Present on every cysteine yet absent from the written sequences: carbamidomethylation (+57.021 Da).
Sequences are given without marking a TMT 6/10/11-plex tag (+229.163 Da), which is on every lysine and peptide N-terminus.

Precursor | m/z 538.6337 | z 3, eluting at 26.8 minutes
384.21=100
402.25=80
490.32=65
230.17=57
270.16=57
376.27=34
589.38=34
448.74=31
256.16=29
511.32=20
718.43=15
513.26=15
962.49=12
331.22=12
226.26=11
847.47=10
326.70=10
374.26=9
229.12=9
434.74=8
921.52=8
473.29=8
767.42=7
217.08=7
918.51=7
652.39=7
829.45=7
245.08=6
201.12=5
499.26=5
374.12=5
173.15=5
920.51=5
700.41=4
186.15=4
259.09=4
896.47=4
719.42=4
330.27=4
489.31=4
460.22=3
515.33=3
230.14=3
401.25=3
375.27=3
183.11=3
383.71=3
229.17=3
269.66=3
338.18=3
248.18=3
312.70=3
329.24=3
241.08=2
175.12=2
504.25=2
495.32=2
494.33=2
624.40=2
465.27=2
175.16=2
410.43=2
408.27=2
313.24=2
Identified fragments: 376.27 y1, 490.32 y2, 589.38 y3, 718.43 y4, 847.47 y5, 962.49 y6, 331.22 b1, 402.25 b2, 270.16 b3++, 652.39 b4, 326.70 b4++, 767.42 b5, 384.21 b5++, 896.47 b6, 448.74 b6++, 513.26 b7++, 473.29 y2-NH3, 700.41 y4-H2O, 504.25 b7-H2O++, 374.26 a2, 511.32 a3, 624.40 a4, 201.12 internal LD-CO, 217.08 internal DE-CO, 229.12 internal LD, 241.08 internal EE-H2O, 245.08 internal DE, 259.09 internal EE, 374.12 internal DEE, 230.17 intact tag
Putative peptide: TAHLDEEVNK 0.99
Formula: C64[13C]8H118N16[15N]2O23; Calculated monoisotopic mass: 1612.8826 Da; Share of listed intensity explained: 80%; Backbone bonds with an ion: 9 of 9; Source protein: C-1-tetrahydrofolate synthase, cytoplasmic (MTHFD1, P11586); Protein positions: 199-208; Measured neutral mass: 1612.879 Da

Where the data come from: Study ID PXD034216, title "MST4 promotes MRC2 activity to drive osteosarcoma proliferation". The biological source of the sample is Homo sapiens. Cell pellets lysed in SDT buffer, FASP trypsin digestion, TMT 6-plex labelling, high-pH reverse-phase fractionation, nanoLC C18 separation, Orbitrap data-dependent top10 HCD acquisition in positive mode. Sample details: strain: SaOS-2; material: osteosarcoma cells; tmt mix: MST4 overexpression and empty vector control, three replicates each. The proteins were cleaved with trypsin. MS instrument: Orbitrap Fusion | fragmentation: HCD.